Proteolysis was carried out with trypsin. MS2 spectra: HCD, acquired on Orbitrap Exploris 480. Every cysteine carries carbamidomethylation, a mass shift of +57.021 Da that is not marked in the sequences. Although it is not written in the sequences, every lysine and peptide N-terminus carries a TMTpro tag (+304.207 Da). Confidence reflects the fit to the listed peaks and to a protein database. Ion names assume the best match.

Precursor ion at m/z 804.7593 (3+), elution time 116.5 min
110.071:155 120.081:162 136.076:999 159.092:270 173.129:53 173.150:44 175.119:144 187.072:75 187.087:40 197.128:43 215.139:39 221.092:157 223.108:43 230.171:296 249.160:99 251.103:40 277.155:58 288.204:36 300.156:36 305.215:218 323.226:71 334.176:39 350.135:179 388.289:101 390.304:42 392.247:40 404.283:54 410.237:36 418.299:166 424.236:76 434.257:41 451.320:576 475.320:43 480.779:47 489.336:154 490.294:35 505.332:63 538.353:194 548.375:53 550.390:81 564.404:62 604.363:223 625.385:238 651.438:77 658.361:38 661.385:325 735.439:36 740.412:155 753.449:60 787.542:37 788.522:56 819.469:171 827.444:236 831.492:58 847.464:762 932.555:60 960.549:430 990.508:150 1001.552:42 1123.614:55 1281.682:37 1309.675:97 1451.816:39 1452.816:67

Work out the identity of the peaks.
451.320 (y1+) | 538.353 (y2+) | 625.385 (y3+) | 740.412 (y4+) | 827.444 (y5+) | 990.508 (y6+) | 418.299 (b1+) | 489.336 (b2+) | 604.363 (b3+) | 661.385 (b4+) | 847.464 (b5+) | 960.549 (b6+) | 1123.614 (b7+) | 1309.675 (b9+) | 390.304 (a1+) | 819.469 (a5+) | 932.555 (a6+) | 1281.682 (a9+) | 187.072 (internal-AN[+0.9840]) | 221.092 (internal-YG) | 223.108 (internal-YS-CO) | 249.160 (internal-IY-CO) | 251.103 (internal-YS) | 277.155 (internal-IY) | 300.156 (internal-GEI) | 334.176 (internal-IYG) | 350.135 (internal-YGE) | 136.076 (Y immonium) | 159.092 (W immonium) | 305.215 (intact tag)

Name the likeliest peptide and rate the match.
1. LAN[+0.9840]GWIYGEIYSDSSK [confident, 99%]